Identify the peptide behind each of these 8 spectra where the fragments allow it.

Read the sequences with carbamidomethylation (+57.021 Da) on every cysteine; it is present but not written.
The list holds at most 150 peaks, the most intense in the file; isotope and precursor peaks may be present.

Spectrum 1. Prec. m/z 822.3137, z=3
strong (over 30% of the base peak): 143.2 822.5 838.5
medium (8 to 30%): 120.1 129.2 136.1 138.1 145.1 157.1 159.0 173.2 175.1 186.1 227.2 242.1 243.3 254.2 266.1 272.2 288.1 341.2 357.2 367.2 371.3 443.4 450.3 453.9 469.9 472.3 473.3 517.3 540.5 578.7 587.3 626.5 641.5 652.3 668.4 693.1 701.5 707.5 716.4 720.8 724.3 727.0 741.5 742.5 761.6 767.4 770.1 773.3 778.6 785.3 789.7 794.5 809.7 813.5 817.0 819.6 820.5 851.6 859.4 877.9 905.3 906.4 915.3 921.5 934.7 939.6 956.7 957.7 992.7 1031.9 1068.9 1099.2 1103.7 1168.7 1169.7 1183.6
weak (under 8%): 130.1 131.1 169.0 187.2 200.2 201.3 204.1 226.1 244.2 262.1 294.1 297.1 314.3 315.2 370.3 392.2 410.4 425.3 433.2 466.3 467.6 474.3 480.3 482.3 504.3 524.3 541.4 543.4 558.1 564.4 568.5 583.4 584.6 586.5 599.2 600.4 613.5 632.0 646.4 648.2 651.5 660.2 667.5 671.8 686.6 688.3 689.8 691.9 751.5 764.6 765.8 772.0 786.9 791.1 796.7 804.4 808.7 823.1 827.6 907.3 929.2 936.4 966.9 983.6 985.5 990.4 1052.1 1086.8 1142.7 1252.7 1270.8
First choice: SALEAES(ph)ES(ph)LDSFTADSDSTSR
Confidence in the match: low
Other contenders: SALEAESES(ph)LDS(ph)FTADSDSTSR - very low; SALEAES(ph)ESLDS(ph)FTADSDSTSR - very low
Positional isomers that this scan does not fully resolve.
From protein: Synaptotagmin-like protein 4 (SYTL4, Q96C24)
Interpreted peaks under the best match:
| m/z | ion |
|---|---|
| 120.1 | imm(F) |
| 131.1 | a2+ |
| 157.1 | y1-H2O+ |
| 159.0 | b2+ |
| 254.2 | b3-H2O+ |
| 262.1 | y2+ |
| 272.2 | b3+ |
| 433.2 | y4-NH3+ |
| 450.3 | y4+ |
| 472.3 | b5+ |
| 587.3 | y11++ |
| 641.5 | b12-H3PO4++ |
| 652.3 | y6+ |
| 701.5 | y13++ |
| 767.4 | y7+ |
| 789.7 | prec-H3PO4+++ |
| 838.5 | y8+ |
| 939.6 | y9+ |
| 1052.1 | b19++ |

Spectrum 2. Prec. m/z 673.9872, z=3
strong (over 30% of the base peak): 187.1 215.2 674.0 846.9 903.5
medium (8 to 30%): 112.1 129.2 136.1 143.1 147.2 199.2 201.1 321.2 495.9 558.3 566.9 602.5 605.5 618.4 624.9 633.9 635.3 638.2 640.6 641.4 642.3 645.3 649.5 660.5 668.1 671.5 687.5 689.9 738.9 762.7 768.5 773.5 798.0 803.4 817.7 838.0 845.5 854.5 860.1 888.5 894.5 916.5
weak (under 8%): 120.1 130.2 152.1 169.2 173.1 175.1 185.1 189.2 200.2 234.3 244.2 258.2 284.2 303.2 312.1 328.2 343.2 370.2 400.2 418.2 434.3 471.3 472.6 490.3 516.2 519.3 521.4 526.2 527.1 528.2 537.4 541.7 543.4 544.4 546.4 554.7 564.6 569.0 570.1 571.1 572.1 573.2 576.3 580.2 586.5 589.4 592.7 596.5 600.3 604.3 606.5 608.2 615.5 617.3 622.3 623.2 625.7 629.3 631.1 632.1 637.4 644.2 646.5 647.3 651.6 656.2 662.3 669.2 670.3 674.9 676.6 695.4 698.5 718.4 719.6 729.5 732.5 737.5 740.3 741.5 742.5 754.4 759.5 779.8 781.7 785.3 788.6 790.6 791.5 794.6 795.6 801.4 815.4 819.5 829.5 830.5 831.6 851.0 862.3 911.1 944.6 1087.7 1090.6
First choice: TLLSESSSQSSKS(ph)PSLSSK
Confidence in the match: high
Mods: phosphorylation on S13; From protein: Ubiquitin carboxyl-terminal hydrolase 24 (USP24, Q9UPU5); Residues the ladder does not order: S8-S13
Interpreted peaks:
| m/z | ion |
|---|---|
| 129.2 | y1-H2O+ |
| 147.2 | y1+ |
| 187.1 | a2+ |
| 215.2 | b2+ |
| 234.3 | y2+ |
| 321.2 | y3+ |
| 328.2 | b3+ |
| 434.3 | y4+ |
| 521.4 | y5+ |
| 618.4 | y6+ |
| 640.6 | y18+++ |
| 641.4 | prec-H3PO4+++ |
| 668.1 | prec-H2O+++ |
| 687.5 | y7-H3PO4+ |
| 689.9 | y14-H3PO4++ |
| 718.4 | b7+ |
| 738.9 | y14++ |
| 798.0 | y16-H3PO4++ |
| 803.4 | y15++ |
| 815.4 | y8-H3PO4+ |
| 846.9 | y16++ |
| 854.5 | y17-H3PO4++ |
| 888.5 | b18-H3PO4++ |
| 903.5 | y17++ |

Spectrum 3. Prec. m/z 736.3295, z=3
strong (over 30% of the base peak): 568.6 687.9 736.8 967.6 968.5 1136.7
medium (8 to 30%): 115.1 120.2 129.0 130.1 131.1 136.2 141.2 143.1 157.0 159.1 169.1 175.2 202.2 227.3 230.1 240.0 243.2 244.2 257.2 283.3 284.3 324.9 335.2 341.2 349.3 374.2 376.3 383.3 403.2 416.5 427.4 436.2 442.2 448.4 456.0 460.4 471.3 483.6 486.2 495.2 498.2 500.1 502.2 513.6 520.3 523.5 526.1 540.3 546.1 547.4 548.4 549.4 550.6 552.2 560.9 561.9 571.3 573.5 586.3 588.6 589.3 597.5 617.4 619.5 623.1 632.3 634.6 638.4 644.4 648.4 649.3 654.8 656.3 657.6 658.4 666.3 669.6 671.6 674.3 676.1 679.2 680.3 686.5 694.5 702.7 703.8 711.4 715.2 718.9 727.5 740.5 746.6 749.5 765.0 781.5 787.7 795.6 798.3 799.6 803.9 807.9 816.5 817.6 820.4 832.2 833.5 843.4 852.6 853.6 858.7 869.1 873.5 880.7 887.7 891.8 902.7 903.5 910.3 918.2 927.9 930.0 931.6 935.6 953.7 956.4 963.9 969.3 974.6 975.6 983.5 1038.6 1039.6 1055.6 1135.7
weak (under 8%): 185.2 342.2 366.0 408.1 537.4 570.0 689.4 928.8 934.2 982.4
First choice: AASADSTTEGT(ph)PADGFTVLSTK
Confidence in the match: low
Other contenders: AASADS(ph)TTEGTPADGFTVLSTK - very low; AASADST(ph)TEGTPADGFTVLSTK - very low; AASADSTT(ph)EGTPADGFTVLSTK - very low
Positional isomers that this scan does not fully resolve.
From protein: Core histone macro-H2A.1 (MACROH2A1, O75367)
Interpreted peaks under the best match:
| m/z | ion |
|---|---|
| 115.1 | a2+ |
| 120.2 | imm(F) |
| 143.1 | b2+ |
| 230.1 | b3+ |
| 335.2 | y3+ |
| 448.4 | y4+ |
| 547.4 | y5+ |
| 568.6 | y11++ |
| 586.3 | b7-H2O+ |
| 648.4 | y6+ |
| 649.3 | y6+ iso1 |
| 795.6 | y7+ |
| 852.6 | y8+ |
| 931.6 | b20-H3PO4++ |
| 967.6 | y9+ |
| 982.4 | b21-H3PO4++ |
| 1038.6 | y10+ |
| 1135.7 | y11+ |

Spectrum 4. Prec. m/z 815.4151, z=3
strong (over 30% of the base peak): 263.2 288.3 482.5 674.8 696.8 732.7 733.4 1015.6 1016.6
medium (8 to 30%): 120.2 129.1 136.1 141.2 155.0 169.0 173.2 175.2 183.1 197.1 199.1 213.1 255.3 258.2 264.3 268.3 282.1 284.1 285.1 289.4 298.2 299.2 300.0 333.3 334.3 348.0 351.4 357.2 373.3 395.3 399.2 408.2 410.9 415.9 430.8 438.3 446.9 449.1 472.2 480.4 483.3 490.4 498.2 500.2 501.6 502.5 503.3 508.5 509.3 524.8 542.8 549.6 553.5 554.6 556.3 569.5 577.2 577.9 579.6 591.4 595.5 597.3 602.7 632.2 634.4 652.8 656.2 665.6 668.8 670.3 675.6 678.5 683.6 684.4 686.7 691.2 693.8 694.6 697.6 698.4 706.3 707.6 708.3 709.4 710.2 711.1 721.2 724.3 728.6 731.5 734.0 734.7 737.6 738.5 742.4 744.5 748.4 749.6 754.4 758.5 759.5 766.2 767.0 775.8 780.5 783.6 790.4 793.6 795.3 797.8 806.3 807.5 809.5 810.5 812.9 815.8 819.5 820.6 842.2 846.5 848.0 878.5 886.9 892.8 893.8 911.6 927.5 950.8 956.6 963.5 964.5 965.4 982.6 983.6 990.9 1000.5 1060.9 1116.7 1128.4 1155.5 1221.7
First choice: TPTISPVITAPPSS(ph)PVLDTSDIR
Confidence in the match: high
Other contenders: TPTISPVITAPPS(ph)SPVLDTSDIR - very low
Positional isomers that this scan does not fully resolve.
Mods: phosphorylation on S14; From protein: Protein bicaudal D homolog 1 (BICD1, Q96G01); Residues the ladder does not order: T1-P2, T3-I4, V7-A10, P11-S13, P15-V16, S20-D21
Interpreted peaks under the best match:
| m/z | ion |
|---|---|
| 175.2 | y1+ |
| 199.1 | b2+ |
| 288.3 | y2+ |
| 490.4 | y4+ |
| 500.2 | b5+ |
| 591.4 | y5+ |
| 597.3 | b6+ |
| 632.2 | b13++ |
| 674.8 | y12-H2O++ |
| 706.3 | y6+ |
| 732.7 | y13++ |
| 819.5 | y7+ |
| 927.5 | b18++ |
| 1015.6 | y9+ |
| 1016.6 | y19++ |

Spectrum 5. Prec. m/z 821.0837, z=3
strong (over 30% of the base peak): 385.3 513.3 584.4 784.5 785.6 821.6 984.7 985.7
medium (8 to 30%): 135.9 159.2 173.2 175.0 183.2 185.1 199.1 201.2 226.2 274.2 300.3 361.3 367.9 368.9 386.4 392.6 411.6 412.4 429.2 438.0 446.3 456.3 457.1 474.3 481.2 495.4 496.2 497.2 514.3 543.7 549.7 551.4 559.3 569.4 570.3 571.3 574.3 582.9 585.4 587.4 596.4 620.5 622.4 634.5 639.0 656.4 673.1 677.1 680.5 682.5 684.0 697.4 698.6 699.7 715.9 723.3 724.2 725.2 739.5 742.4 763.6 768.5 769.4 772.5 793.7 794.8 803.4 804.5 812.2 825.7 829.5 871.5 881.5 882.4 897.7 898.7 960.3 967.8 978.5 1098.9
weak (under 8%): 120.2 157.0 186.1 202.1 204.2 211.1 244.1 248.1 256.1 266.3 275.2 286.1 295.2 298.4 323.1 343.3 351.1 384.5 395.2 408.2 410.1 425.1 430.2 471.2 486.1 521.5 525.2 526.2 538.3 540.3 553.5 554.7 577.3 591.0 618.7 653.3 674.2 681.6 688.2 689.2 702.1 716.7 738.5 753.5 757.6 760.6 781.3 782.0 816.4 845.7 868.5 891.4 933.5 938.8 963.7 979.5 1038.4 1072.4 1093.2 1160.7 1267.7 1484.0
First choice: SADSLLS(ph)PQPSSNLSLSLAQPLR
Confidence in the match: low
Other contenders: SADSLLSPQPSS(ph)NLSLSLAQPLR - very low; SADSLLSPQPS(ph)SNLSLSLAQPLR - very low
Positional isomers that this scan does not fully resolve.
From protein: Nesprin-1 (SYNE1, Q8NF91)
Interpreted peaks under the best match:
| m/z | ion |
|---|---|
| 159.2 | b2+ |
| 274.2 | b3+ |
| 361.3 | b4+ |
| 385.3 | y3+ |
| 446.3 | a5+ |
| 456.3 | b5-H2O+ |
| 474.3 | b5+ |
| 495.4 | y4-H2O+ |
| 513.3 | y4+ |
| 514.3 | y4+ iso1 |
| 559.3 | a6+ |
| 569.4 | b6-H2O+ |
| 584.4 | y5+ |
| 585.4 | y5+ iso1 |
| 587.4 | b6+ |
| 656.4 | b7-H3PO4+ |
| 680.5 | y6-NH3+ |
| 697.4 | y6+ |
| 739.5 | b14++ |
| 784.5 | y7+ |
| 785.6 | y7+ iso1 |
| 845.7 | y16-H2O++ |
| 881.5 | b9-H3PO4+ |
| 882.4 | b9-H3PO4+ iso1 |
| 897.7 | y8+ |
| 898.7 | y8+ iso1 |
| 978.5 | b10-H3PO4+ |
| 984.7 | y9+ |
| 985.7 | y18-H2O++ |

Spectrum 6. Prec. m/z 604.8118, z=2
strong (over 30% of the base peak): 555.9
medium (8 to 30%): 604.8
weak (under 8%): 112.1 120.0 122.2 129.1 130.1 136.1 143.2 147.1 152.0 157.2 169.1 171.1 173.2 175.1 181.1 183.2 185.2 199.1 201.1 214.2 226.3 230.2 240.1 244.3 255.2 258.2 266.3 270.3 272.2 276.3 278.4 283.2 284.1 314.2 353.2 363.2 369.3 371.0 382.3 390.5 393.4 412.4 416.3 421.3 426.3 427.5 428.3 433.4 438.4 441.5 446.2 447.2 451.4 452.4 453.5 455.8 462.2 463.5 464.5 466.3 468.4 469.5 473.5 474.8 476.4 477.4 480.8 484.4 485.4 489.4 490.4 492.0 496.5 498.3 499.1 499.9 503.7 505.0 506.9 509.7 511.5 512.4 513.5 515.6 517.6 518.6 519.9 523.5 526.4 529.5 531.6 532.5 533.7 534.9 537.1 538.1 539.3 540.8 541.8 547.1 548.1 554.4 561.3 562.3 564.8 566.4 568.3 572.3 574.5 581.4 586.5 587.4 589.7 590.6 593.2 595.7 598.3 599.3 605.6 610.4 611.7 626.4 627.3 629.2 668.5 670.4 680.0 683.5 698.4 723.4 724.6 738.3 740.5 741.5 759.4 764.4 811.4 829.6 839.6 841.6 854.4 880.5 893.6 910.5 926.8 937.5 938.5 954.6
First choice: SIS(ph)TLAQRPR
Confidence in the match: high
Other contenders: SIST(ph)LAQRPR - very low
Positional isomers that this scan does not fully resolve.
Mods: phosphorylation on S3; From protein: Voltage-dependent N-type calcium channel subunit alpha-1B (CACNA1B, Q00975); Residues the ladder does not order: S1-S3, T4-R8, P9-R10
Interpreted peaks under the best match:
| m/z | ion |
|---|---|
| 173.2 | a2+ |
| 272.2 | y2+ |
| 421.3 | y7++ |
| 455.8 | y8-H3PO4++ |
| 555.9 | prec-H3PO4++ |

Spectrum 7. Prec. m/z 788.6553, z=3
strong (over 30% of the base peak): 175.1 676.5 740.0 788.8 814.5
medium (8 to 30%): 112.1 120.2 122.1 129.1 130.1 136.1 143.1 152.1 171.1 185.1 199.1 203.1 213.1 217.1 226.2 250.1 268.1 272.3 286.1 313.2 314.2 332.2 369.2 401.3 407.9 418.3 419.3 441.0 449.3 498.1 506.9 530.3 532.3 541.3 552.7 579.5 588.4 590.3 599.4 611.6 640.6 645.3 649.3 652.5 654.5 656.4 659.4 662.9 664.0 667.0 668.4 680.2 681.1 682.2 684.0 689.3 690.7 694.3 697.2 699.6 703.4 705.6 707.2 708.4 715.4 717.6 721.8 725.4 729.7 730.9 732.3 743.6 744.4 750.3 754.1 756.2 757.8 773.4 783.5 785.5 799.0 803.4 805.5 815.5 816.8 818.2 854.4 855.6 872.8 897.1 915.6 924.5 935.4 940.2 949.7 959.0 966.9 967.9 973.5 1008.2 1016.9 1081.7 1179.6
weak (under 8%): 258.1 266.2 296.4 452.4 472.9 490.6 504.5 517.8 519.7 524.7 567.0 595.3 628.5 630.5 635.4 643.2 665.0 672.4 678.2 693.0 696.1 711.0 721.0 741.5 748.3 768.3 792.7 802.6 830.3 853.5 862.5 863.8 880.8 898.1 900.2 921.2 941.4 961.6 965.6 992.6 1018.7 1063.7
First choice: DSESSNDDTSFPST(ph)PEGIKDR
Confidence in the match: high
Other contenders: DSESSNDDTSFPS(ph)TPEGIKDR - very low
Positional isomers that this scan does not fully resolve.
Mods: phosphorylation on T14; From protein: Reticulon-4 (RTN4, Q9NQC3); Residues the ladder does not order: D1-S2, S5-S10, P12-T14, P15-E16, K19-D20
Interpreted peaks under the best match:
| m/z | ion |
|---|---|
| 120.2 | imm(F) |
| 175.1 | y1+ |
| 185.1 | b2-H2O+ |
| 203.1 | b2+ |
| 266.2 | y4++ |
| 314.2 | b3-H2O+ |
| 332.2 | b3+ |
| 418.3 | y3+ |
| 519.7 | b10++ |
| 588.4 | y5+ |
| 590.3 | y10++ |
| 664.0 | y11++ |
| 676.5 | b13-H2O++ |
| 756.2 | prec-H3PO4+++ |
| 814.5 | y7+ |
| 973.5 | y17++ |
| 1081.7 | y19++ or y10-H3PO4+ |
| 1179.6 | y10+ |

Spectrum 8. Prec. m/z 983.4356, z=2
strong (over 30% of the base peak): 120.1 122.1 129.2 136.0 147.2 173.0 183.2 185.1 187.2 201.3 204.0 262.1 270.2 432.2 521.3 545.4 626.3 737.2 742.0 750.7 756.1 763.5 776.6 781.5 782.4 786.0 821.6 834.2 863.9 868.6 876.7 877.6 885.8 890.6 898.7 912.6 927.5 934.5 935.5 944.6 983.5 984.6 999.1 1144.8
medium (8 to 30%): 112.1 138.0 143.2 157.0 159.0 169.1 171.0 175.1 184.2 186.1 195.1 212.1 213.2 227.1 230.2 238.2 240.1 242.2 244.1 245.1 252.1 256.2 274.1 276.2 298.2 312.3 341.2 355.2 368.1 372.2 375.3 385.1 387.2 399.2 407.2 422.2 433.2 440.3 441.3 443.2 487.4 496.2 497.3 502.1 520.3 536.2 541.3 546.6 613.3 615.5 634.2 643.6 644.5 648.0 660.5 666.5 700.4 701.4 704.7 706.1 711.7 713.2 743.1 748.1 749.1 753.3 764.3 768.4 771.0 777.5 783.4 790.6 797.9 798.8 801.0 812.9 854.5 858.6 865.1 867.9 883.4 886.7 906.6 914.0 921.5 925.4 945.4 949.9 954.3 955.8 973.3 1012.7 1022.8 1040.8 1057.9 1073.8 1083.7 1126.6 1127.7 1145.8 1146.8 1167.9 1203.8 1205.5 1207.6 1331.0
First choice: SLS(ph)TS(ph)GESLYHVLGLDK
Confidence in the match: low
Other contenders: SLS(ph)TSGES(ph)LYHVLGLDK - very low; SLST(ph)S(ph)GESLYHVLGLDK - very low; SLS(ph)T(ph)SGESLYHVLGLDK - very low
Positional isomers that this scan does not fully resolve.
From protein: DnaJ homolog subfamily C member 5 (DNAJC5, Q9H3Z4)
Interpreted peaks under the best match:
| m/z | ion |
|---|---|
| 129.2 | y1-H2O+ |
| 136.0 | imm(Y) |
| 147.2 | y1+ |
| 173.0 | a2+ |
| 183.2 | b2-H2O+ |
| 201.3 | b2+ |
| 262.1 | y2+ |
| 270.2 | b3-H3PO4+ |
| 368.1 | b3+ |
| 375.3 | y3+ |
| 432.2 | y4+ |
| 433.2 | y4+ iso1 |
| 545.4 | y5+ |
| 546.6 | y5+ iso1 |
| 644.5 | y6+ |
| 781.5 | y7+ |
| 934.5 | prec-H3PO4++ |
| 944.6 | y8+ |
| 1144.8 | y10+ |
| 1145.8 | y10+ iso1 |

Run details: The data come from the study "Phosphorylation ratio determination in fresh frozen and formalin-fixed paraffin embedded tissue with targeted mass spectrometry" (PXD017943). Species: Homo sapiens. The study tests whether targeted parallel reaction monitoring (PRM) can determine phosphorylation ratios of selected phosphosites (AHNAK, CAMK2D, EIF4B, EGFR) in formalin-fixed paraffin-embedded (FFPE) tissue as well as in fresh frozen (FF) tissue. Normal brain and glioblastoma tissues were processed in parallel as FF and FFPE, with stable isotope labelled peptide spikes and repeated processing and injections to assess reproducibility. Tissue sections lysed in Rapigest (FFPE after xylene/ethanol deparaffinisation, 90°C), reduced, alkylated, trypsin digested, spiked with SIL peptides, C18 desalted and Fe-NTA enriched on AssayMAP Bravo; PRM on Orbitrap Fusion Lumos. The peptides were measured on Orbitrap Fusion Lumos. Expect fragment mass errors of up to 0.5 m/z.